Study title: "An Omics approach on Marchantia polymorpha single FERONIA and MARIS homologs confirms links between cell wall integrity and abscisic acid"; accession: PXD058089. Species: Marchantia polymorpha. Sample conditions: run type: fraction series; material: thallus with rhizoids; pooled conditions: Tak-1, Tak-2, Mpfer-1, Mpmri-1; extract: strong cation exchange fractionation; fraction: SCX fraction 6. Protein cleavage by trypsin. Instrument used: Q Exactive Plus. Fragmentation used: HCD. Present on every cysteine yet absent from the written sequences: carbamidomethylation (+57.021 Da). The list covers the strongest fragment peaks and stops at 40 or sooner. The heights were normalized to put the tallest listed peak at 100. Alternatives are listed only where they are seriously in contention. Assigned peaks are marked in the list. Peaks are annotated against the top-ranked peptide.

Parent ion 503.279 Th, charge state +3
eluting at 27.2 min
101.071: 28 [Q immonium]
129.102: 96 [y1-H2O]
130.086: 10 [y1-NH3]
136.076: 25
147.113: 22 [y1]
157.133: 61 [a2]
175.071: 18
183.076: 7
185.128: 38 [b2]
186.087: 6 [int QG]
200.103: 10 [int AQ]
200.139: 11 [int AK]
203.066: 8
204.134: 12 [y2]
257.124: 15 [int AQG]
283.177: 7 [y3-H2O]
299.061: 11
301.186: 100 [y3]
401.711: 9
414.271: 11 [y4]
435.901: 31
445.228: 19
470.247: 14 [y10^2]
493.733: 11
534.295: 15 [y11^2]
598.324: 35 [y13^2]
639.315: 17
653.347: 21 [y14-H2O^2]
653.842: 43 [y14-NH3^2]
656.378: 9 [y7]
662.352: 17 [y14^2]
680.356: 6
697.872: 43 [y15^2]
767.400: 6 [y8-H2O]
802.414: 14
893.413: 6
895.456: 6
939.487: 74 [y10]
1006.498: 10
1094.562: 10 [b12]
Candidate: IAQGAKPGEGGQLPGK
Estimated probability: 99%
Chemical formula: C65H110N20O21
Share of listed intensity explained: 78%
Backbone bonds with an ion: 10 of 15
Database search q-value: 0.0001
From protein: glutamate synthase (ferredoxin) (AXG93_3217s1470, A0A176VWF3)
Position in protein: 1088-1103
Species: Marchantia polymorpha
Order not shown by the fragments: G4-A5, P7-E9, G10-Q12